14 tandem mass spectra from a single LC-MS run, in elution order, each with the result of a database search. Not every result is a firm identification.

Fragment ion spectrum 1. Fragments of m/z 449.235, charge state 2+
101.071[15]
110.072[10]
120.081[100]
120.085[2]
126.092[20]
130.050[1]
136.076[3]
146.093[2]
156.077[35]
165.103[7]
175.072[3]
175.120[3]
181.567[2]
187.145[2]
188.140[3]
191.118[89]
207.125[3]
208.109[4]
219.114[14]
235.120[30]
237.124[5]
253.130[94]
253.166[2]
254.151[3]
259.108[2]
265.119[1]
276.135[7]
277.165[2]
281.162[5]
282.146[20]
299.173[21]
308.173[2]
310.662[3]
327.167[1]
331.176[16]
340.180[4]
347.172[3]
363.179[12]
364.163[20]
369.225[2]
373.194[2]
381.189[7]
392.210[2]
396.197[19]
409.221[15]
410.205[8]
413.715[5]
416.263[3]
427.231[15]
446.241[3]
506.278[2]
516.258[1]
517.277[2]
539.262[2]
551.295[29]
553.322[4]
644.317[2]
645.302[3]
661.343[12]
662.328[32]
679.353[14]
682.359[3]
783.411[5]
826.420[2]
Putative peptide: AFQK[Acetyl]QPH (confident, 99%)
Species: Saccharomyces cerevisiae
Cleavage: one end was not made by the enzyme
Labelled peaks: 156.077 -> y1; 253.130 -> y2; 381.189 -> y3; 551.295 -> y4; 679.353 -> y5; 340.180 -> y5^2; 826.420 -> y6; 413.715 -> y6^2; 219.114 -> b2; 347.172 -> b3; 517.277 -> b4; 235.120 -> y2-H2O; 363.179 -> y3-H2O; 364.163 -> y3-NH3; 662.328 -> y5-NH3; 191.118 -> a2; 276.135 -> internal FQ; 299.173 -> internal QK[Acetyl]; 427.231 -> internal QK[Acetyl]Q; 446.241 -> internal FQK[Acetyl]; 101.071 -> imm. Q; 110.072 -> imm. H; 120.081 -> imm. F; 126.092 -> imm. K(ac)-NH3

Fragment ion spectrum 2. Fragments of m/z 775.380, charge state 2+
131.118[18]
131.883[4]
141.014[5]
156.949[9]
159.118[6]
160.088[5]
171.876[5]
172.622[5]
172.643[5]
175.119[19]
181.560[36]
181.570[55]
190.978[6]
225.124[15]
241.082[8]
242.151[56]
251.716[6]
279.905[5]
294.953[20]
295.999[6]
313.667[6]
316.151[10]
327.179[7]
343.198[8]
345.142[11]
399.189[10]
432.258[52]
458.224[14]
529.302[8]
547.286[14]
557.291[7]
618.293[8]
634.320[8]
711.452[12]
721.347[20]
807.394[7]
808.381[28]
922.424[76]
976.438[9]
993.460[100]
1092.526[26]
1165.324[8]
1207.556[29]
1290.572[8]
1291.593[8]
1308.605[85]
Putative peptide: LQTDVANSSSNSK[Carbamyl]R (fairly confident, 90%)
Species: Saccharomyces cerevisiae
Labelled peaks: 175.119 -> y1; 547.286 -> y4; 634.320 -> y5; 721.347 -> y6; 808.381 -> y7; 922.424 -> y8; 993.460 -> y9; 1092.526 -> y10; 1207.556 -> y11; 1308.605 -> y12; 242.151 -> b2; 343.198 -> b3; 458.224 -> b4; 557.291 -> b5; 976.438 -> y9-NH3; 1290.572 -> y12-H2O; 1291.593 -> y12-NH3; 225.124 -> b2-NH3

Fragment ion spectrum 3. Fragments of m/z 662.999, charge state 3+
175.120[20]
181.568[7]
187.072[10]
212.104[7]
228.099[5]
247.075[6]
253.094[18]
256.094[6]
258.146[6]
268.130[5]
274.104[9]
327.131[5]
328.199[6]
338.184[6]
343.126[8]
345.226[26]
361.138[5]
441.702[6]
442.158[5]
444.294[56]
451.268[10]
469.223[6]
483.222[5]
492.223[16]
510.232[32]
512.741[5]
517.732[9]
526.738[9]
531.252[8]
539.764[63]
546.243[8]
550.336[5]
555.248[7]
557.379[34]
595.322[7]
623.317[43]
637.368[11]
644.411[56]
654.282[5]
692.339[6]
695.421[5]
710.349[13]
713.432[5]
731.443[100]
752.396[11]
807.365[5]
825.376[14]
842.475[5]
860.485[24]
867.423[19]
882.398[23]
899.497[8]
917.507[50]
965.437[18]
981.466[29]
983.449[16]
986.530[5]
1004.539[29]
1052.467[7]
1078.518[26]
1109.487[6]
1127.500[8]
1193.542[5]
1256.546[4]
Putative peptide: DHSK[Acetyl]ISDGTSGESSLVK[Acetyl]R (fairly confident, 90%)
Species: Saccharomyces cerevisiae
Labelled peaks: 175.120 -> y1; 345.226 -> y2; 444.294 -> y3; 557.379 -> y4; 644.411 -> y5; 731.443 -> y6; 860.485 -> y7; 917.507 -> y8; 1004.539 -> y9; 253.094 -> b2; 510.232 -> b4; 623.317 -> b5; 710.349 -> b6; 825.376 -> b7; 882.398 -> b8; 441.702 -> b8^2; 983.449 -> b9; 492.223 -> b9^2; 1127.500 -> b11; 1256.546 -> b12; 328.199 -> y2-NH3; 713.432 -> y6-H2O; 842.475 -> y7-H2O; 899.497 -> y8-H2O; 986.530 -> y9-H2O; 692.339 -> b6-H2O; 807.365 -> b7-H2O; 965.437 -> b9-H2O; 483.222 -> b9-H2O^2; 1052.467 -> b10-H2O; 526.738 -> b10-H2O^2; 1109.487 -> b11-H2O; 555.248 -> b11-H2O^2; 595.322 -> a5; 187.072 -> internal GE; 256.094 -> internal DGT-H2O; 258.146 -> internal SK[Acetyl]; 274.104 -> internal DGT; 361.138 -> internal SDGT

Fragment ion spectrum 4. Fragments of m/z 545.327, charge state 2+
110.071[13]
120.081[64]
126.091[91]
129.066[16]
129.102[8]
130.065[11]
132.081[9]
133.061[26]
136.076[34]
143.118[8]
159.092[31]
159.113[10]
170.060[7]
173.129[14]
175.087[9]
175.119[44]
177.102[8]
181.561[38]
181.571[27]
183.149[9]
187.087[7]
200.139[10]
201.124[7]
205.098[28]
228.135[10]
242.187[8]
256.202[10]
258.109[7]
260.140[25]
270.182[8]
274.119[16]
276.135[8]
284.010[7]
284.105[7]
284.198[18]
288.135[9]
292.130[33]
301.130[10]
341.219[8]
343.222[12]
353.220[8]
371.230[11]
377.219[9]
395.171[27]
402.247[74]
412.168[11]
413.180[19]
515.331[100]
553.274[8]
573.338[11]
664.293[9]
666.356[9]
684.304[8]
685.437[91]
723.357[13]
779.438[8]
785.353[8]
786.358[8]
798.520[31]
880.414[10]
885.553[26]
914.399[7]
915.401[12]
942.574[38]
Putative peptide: FGSLK[Acetyl]LGK[Acetyl]R (fairly confident, 90%)
Species: Saccharomyces cerevisiae
Labelled peaks: 175.119 -> y1; 402.247 -> y3; 515.331 -> y4; 685.437 -> y5; 343.222 -> y5^2; 798.520 -> y6; 885.553 -> y7; 942.574 -> y8; 205.098 -> b2; 292.130 -> b3; 187.087 -> b2-H2O; 274.119 -> b3-H2O; 177.102 -> a2; 173.129 -> internal SL-CO; 200.139 -> internal GK[Acetyl]-CO; 201.124 -> internal SL; 228.135 -> internal GK[Acetyl]; 256.202 -> internal LK[Acetyl]-CO; 284.198 -> internal LK[Acetyl]; 341.219 -> internal K[Acetyl]LG; 353.220 -> internal SLK[Acetyl]-H2O; 371.230 -> internal SLK[Acetyl]; 120.081 -> imm. F; 126.091 -> imm. K(ac)-NH3; 143.118 -> imm. K(ac)

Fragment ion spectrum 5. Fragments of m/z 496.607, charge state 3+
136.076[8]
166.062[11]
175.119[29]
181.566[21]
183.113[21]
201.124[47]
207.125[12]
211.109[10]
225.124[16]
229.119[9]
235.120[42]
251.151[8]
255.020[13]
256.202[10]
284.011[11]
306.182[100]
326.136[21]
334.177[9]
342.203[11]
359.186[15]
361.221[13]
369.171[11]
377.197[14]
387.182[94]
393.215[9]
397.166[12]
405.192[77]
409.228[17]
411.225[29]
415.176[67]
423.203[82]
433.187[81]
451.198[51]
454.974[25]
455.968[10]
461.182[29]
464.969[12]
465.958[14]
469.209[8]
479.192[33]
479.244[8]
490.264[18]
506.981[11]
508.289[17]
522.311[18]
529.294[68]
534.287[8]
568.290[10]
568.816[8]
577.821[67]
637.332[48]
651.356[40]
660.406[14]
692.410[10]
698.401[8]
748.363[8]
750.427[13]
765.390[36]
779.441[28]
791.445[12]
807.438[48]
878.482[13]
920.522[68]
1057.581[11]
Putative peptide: K[Acetyl]YPHLK[Acetyl]FESVR (fairly confident, 90%)
Species: Saccharomyces cerevisiae
Labelled peaks: 175.119 -> y1; 361.221 -> y3; 490.264 -> y4; 637.332 -> y5; 807.438 -> y6; 920.522 -> y7; 1057.581 -> y8; 529.294 -> y8^2; 577.821 -> y9^2; 334.177 -> b2; 568.290 -> b4; 568.816 -> y9-H2O^2; 306.182 -> a2; 136.076 -> imm. Y

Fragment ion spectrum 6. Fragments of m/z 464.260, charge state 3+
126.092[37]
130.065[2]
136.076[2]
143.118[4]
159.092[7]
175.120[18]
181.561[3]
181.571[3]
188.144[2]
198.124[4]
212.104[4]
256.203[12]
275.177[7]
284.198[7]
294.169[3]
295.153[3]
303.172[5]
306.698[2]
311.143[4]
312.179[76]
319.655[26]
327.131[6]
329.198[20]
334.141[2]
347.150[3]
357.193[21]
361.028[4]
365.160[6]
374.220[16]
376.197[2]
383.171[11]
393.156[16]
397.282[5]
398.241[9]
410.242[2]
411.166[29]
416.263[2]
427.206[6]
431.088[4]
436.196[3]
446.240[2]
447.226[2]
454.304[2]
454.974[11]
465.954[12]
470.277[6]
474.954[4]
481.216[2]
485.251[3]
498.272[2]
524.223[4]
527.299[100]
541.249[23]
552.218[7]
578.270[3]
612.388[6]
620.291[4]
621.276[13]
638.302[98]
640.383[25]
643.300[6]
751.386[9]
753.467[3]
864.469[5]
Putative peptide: K[Acetyl]WK[Acetyl]LLPNDHR (fairly confident, 90%)
Species: Saccharomyces cerevisiae
Labelled peaks: 175.120 -> y1; 312.179 -> y2; 427.206 -> y3; 541.249 -> y4; 638.302 -> y5; 319.655 -> y5^2; 751.386 -> y6; 376.197 -> y6^2; 864.469 -> y7; 357.193 -> b2; 527.299 -> b3; 640.383 -> b4; 753.467 -> b5; 294.169 -> y2-H2O; 295.153 -> y2-NH3; 524.223 -> y4-NH3; 620.291 -> y5-H2O; 621.276 -> y5-NH3; 311.143 -> y5-NH3^2; 143.118 -> a1; 329.198 -> a2; 612.388 -> a4; 212.104 -> internal PN; 256.203 -> internal K[Acetyl]L-CO; 284.198 -> internal K[Acetyl]L; 327.131 -> internal PND; 397.282 -> internal K[Acetyl]LL; 470.277 -> internal WK[Acetyl]L; 126.092 -> imm. K(ac)-NH3; 159.092 -> imm. W

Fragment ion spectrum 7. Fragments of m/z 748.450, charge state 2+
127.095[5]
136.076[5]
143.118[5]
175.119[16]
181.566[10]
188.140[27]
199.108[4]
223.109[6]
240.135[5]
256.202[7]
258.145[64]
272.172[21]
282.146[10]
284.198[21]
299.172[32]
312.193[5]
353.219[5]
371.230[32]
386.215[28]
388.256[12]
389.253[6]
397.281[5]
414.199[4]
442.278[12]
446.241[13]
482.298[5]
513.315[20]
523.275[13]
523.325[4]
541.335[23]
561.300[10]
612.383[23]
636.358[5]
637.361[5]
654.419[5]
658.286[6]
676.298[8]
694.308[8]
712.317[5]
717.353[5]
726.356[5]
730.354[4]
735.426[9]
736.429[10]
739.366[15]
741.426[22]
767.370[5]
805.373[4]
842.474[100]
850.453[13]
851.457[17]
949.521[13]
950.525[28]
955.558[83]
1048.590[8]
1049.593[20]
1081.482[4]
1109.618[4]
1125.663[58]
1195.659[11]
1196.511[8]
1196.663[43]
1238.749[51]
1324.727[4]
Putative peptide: SK[Acetyl]LK[Acetyl]ITEVAK[Acetyl]PR (fairly confident, 90%)
Species: Saccharomyces cerevisiae
Labelled peaks: 175.119 -> y1; 272.172 -> y2; 442.278 -> y3; 513.315 -> y4; 612.383 -> y5; 741.426 -> y6; 842.474 -> y7; 955.558 -> y8; 1125.663 -> y9; 1238.749 -> y10; 258.145 -> b2; 371.230 -> b3; 541.335 -> b4; 654.419 -> b5; 240.135 -> b2-H2O; 353.219 -> b3-H2O; 523.325 -> b4-H2O; 256.202 -> internal K[Acetyl]L-CO; 284.198 -> internal K[Acetyl]L; 397.281 -> internal LK[Acetyl]I; 143.118 -> imm. K(ac)

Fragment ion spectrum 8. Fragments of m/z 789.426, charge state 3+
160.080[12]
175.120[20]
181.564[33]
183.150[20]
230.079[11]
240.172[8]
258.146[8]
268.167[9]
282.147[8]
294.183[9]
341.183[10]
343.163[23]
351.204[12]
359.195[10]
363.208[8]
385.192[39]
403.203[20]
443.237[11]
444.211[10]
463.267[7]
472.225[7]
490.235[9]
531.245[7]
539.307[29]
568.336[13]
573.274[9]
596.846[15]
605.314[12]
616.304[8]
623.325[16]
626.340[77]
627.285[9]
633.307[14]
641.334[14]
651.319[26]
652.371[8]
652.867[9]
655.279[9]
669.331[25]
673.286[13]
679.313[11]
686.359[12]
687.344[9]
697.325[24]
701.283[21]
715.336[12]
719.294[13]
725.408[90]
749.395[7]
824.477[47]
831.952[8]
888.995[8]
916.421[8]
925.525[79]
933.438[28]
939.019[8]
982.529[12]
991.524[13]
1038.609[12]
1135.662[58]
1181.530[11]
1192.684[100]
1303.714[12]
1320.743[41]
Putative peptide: MTK[Acetyl]STLNDIQGPITVVSGK[Acetyl]HR (fairly confident, 85%) / something else (doubtful, 15%)
Species: Saccharomyces cerevisiae
Labelled peaks: 175.120 -> y1; 539.307 -> y4; 626.340 -> y5; 725.408 -> y6; 363.208 -> y6^2; 824.477 -> y7; 925.525 -> y8; 463.267 -> y8^2; 1038.609 -> y9; 1135.662 -> y10; 568.336 -> y10^2; 1192.684 -> y11; 596.846 -> y11^2; 1320.743 -> y12; 831.952 -> y15^2; 939.019 -> y17^2; 982.529 -> y18^2; 403.203 -> b3; 490.235 -> b4; 933.438 -> b8; 616.304 -> b11^2; 1303.714 -> y12-NH3; 385.192 -> b3-H2O; 472.225 -> b4-H2O; 573.274 -> b5-H2O; 686.359 -> b6-H2O; 687.344 -> b6-NH3; 230.079 -> internal ND; 258.146 -> internal K[Acetyl]S; 268.167 -> internal GPI; 341.183 -> internal TK[Acetyl]S-H2O; 343.163 -> internal LND; 359.195 -> internal TK[Acetyl]S; 444.211 -> internal TLND

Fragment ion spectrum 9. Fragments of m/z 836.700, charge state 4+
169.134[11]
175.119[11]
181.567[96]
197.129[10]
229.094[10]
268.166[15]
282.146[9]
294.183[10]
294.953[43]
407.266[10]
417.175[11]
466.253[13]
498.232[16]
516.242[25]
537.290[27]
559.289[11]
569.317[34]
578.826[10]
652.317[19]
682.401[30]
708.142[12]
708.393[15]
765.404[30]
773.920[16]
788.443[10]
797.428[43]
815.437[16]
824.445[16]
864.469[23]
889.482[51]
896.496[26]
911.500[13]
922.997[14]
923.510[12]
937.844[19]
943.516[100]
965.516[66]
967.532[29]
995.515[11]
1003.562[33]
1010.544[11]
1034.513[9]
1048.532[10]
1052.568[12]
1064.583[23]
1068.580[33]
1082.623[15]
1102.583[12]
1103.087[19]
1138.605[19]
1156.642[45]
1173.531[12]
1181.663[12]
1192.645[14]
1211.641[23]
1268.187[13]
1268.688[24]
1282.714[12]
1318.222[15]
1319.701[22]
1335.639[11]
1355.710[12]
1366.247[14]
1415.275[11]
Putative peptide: VSNNTPPVLFATLK[Acetyl]DHDK[Acetyl]TITAVDISIHGR (leaning, 80%) / something else (doubtful, 20%)
Labelled peaks: 175.119 -> y1; 569.317 -> y5; 682.401 -> y6; 797.428 -> y7; 896.496 -> y8; 967.532 -> y9; 1068.580 -> y10; 1181.663 -> y11; 1282.714 -> y12; 995.515 -> y17^2; 1102.583 -> y19^2; 1211.641 -> y21^2; 1268.187 -> y22^2; 1366.247 -> y24^2; 943.516 -> y25^3; 516.242 -> b5; 1138.605 -> b20^2; 498.232 -> b5-H2O; 294.183 -> internal PPV; 407.266 -> internal PPVL; 417.175 -> internal SNNT; 1103.087 -> y19^2 isotope; 1268.688 -> y22^2 isotope

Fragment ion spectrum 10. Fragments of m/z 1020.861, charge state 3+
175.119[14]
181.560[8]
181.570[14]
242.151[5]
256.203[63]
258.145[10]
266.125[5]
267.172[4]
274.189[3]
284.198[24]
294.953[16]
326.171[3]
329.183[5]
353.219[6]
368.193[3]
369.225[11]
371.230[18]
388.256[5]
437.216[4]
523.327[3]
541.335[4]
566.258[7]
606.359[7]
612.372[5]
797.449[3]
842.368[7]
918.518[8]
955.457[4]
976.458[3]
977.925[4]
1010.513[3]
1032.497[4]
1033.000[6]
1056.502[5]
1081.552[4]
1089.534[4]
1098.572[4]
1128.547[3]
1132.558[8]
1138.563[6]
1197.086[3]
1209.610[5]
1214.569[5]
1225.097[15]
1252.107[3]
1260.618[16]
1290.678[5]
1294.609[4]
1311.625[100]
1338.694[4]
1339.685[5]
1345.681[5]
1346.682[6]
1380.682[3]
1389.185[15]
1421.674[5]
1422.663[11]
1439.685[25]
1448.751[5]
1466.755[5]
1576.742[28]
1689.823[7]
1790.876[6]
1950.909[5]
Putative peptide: K[Acetyl]LSK[Acetyl]AGQSILC[Carbamidomethyl]TIHQPSATLFEEFDR (fairly confident, 90%)
Species: Saccharomyces cerevisiae
Labelled peaks: 175.119 -> y1; 437.216 -> y3; 566.258 -> y4; 842.368 -> y6; 955.457 -> y7; 1056.502 -> y8; 1214.569 -> y10; 1311.625 -> y11; 1439.685 -> y12; 1576.742 -> y13; 1689.823 -> y14; 1790.876 -> y15; 1950.909 -> y16; 1032.497 -> y17^2; 1132.558 -> y19^2; 1225.097 -> y21^2; 1260.618 -> y22^2; 1345.681 -> y23^2; 1389.185 -> y24^2; 284.198 -> b2; 371.230 -> b3; 541.335 -> b4; 612.372 -> b5; 797.449 -> b7; 1294.609 -> y11-NH3; 1421.674 -> y12-H2O; 1422.663 -> y12-NH3; 1252.107 -> y22-NH3^2; 1380.682 -> y24-NH3^2; 267.172 -> b2-NH3; 353.219 -> b3-H2O; 523.327 -> b4-H2O; 256.203 -> a2; 242.151 -> internal K[Acetyl]A; 258.145 -> internal SK[Acetyl]; 266.125 -> internal HQ; 329.183 -> internal SK[Acetyl]A; 1033.000 -> y17^2 isotope

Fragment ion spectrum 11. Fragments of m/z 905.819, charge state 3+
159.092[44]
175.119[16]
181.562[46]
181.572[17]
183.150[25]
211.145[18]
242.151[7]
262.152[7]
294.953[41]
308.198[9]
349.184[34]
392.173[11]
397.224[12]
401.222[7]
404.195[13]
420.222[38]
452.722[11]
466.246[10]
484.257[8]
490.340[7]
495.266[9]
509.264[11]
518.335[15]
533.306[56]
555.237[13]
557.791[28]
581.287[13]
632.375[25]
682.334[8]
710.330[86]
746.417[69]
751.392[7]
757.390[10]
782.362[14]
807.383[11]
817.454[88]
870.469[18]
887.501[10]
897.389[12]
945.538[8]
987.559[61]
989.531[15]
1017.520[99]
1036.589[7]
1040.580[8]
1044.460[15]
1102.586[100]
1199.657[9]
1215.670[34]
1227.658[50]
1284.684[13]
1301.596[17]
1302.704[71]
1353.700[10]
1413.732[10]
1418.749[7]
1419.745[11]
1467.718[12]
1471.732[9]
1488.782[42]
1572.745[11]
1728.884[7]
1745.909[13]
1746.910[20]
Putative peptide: MALQHEPPLPIWSLDK[Acetyl]ANVLASSR (confident, 99%)
Species: Saccharomyces cerevisiae
Cleavage: one end was not made by the enzyme
Labelled peaks: 175.119 -> y1; 262.152 -> y2; 349.184 -> y3; 420.222 -> y4; 533.306 -> y5; 632.375 -> y6; 746.417 -> y7; 817.454 -> y8; 987.559 -> y9; 1102.586 -> y10; 1215.670 -> y11; 1302.704 -> y12; 1488.782 -> y13; 581.287 -> b5; 710.330 -> b6; 807.383 -> b7; 404.195 -> b7^2; 452.722 -> b8^2; 1017.520 -> b9; 509.264 -> b9^2; 557.791 -> b10^2; 1227.658 -> b11; 1413.732 -> b12; 1728.884 -> b15; 1284.684 -> y12-H2O; 682.334 -> a6; 989.531 -> a9; 1199.657 -> a11; 183.150 -> internal PL-CO; 211.145 -> internal PL; 242.151 -> internal LQ; 308.198 -> internal PPL; 397.224 -> internal PIW; 484.257 -> internal PIWS; 518.335 -> internal PPLPI; 159.092 -> imm. W

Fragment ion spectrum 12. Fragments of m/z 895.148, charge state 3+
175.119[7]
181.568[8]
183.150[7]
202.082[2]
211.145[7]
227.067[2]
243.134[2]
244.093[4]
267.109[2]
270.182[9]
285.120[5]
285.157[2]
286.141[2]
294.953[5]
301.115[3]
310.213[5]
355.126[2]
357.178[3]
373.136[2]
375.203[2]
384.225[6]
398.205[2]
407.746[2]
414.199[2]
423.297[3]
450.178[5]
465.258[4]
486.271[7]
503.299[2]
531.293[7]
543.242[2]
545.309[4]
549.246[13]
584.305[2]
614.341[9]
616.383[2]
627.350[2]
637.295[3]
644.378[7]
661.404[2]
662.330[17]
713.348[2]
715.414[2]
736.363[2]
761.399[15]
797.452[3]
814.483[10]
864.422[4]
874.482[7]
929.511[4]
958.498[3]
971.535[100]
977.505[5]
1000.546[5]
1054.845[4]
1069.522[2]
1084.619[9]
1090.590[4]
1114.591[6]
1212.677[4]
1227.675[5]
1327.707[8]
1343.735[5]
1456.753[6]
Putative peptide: VK[Acetyl]NFLK[Acetyl]DANLEDQLPLVIVC[Carbamidomethyl]DR (leaning, 80%) / something else (doubtful, 20%)
Labelled peaks: 175.119 -> y1; 450.178 -> y3; 549.246 -> y4; 662.330 -> y5; 761.399 -> y6; 874.482 -> y7; 971.535 -> y8; 486.271 -> y8^2; 1084.619 -> y9; 1212.677 -> y10; 1327.707 -> y11; 1456.753 -> y12; 270.182 -> b2; 384.225 -> b3; 531.293 -> b4; 644.378 -> b5; 814.483 -> b6; 407.746 -> b6^2; 929.511 -> b7; 465.258 -> b7^2; 1000.546 -> b8; 1114.591 -> b9; 1227.675 -> b10; 614.341 -> b10^2; 627.350 -> b5-NH3; 797.452 -> b6-NH3; 503.299 -> a4; 616.383 -> a5; 183.150 -> internal LP-CO; 211.145 -> internal LP; 243.134 -> internal LE; 244.093 -> internal DQ; 285.157 -> internal K[Acetyl]N; 286.141 -> internal K[Acetyl]D; 301.115 -> internal DAN; 310.213 -> internal PLV; 355.126 -> internal EDQ-H2O; 357.178 -> internal K[Acetyl]DA; 373.136 -> internal EDQ; 375.203 -> internal NFL; 414.199 -> internal DANL; 423.297 -> internal LPLV; 545.309 -> internal K[Acetyl]NFL

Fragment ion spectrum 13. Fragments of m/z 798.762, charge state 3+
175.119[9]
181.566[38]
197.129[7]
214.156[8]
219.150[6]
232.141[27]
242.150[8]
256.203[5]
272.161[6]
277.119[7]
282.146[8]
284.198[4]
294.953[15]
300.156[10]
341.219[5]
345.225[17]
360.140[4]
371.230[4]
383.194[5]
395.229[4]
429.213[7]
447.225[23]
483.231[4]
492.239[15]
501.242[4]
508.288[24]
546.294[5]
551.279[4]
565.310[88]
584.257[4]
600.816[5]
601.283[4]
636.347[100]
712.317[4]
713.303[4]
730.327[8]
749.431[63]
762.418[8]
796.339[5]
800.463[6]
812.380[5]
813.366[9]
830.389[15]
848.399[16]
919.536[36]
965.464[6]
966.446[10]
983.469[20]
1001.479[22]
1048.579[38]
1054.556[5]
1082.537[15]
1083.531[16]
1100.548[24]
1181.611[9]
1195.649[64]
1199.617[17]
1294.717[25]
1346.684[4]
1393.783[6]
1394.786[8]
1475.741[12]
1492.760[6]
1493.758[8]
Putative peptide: QLTEEETK[Acetyl]VVFEK[Acetyl]LAGYIGR (fairly confident, 90%)
Species: Saccharomyces cerevisiae
Labelled peaks: 175.119 -> y1; 232.141 -> y2; 345.225 -> y3; 508.288 -> y4; 565.310 -> y5; 636.347 -> y6; 749.431 -> y7; 919.536 -> y8; 1048.579 -> y9; 1195.649 -> y10; 1294.717 -> y11; 1393.783 -> y12; 242.150 -> b2; 601.283 -> b5; 730.327 -> b6; 1001.479 -> b8; 501.242 -> b8^2; 1100.548 -> b9; 1199.617 -> b10; 1346.684 -> b11; 1475.741 -> b12; 584.257 -> b5-NH3; 712.317 -> b6-H2O; 713.303 -> b6-NH3; 813.366 -> b7-H2O; 983.469 -> b8-H2O; 492.239 -> b8-H2O^2; 1082.537 -> b9-H2O; 1083.531 -> b9-NH3; 1181.611 -> b10-H2O; 214.156 -> a2; 256.203 -> internal K[Acetyl]L-CO; 272.161 -> internal TK[Acetyl]; 277.119 -> internal FE; 282.146 -> internal EK[Acetyl]-H2O; 284.198 -> internal K[Acetyl]L; 300.156 -> internal EK[Acetyl]; 360.140 -> internal TEE; 371.230 -> internal TK[Acetyl]V; 429.213 -> internal FEK[Acetyl]-H2O; 447.225 -> internal FEK[Acetyl]; 546.294 -> internal VFEK[Acetyl]; 1394.786 -> y12 isotope

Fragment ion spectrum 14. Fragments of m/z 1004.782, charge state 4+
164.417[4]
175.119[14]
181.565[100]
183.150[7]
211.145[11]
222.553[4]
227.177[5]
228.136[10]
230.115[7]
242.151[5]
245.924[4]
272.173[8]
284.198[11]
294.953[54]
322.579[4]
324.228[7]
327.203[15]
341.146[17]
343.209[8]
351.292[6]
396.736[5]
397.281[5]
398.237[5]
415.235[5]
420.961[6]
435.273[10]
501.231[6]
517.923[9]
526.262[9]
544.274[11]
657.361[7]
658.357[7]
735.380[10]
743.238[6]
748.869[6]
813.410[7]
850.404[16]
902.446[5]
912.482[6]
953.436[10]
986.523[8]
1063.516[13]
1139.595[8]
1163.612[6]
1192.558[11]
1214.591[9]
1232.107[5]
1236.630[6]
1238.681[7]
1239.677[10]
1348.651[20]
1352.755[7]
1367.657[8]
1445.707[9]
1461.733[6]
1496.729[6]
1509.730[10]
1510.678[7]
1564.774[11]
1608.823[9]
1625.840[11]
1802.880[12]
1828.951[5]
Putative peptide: VVDPEHEFPFK[Acetyl]QIK[Acetyl]LPLIPDQIGVENVDNADFLR (tentative, 40%) / something else (tentative, 60%)
Labelled peaks: 175.119 -> y1; 435.273 -> y3; 735.380 -> y6; 850.404 -> y7; 1063.516 -> y9; 1192.558 -> y10; 1348.651 -> y12; 1461.733 -> y13; 953.436 -> b8; 1367.657 -> b11; 1608.823 -> b13; 986.523 -> b16-NH3^2; 324.228 -> internal LPL; 341.146 -> internal PDQ; 397.281 -> internal IK[Acetyl]L; 398.237 -> internal QIGV; 415.235 -> internal PFK[Acetyl]

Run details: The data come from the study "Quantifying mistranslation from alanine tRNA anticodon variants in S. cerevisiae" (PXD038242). The analysed material came from Saccharomyces cerevisiae. The sample: material: cells; medium: medium lacking leucine and uracil. For digestion, trypsin was used. The instrument in this experiment was Orbitrap Eclipse; ions were fragmented by HCD.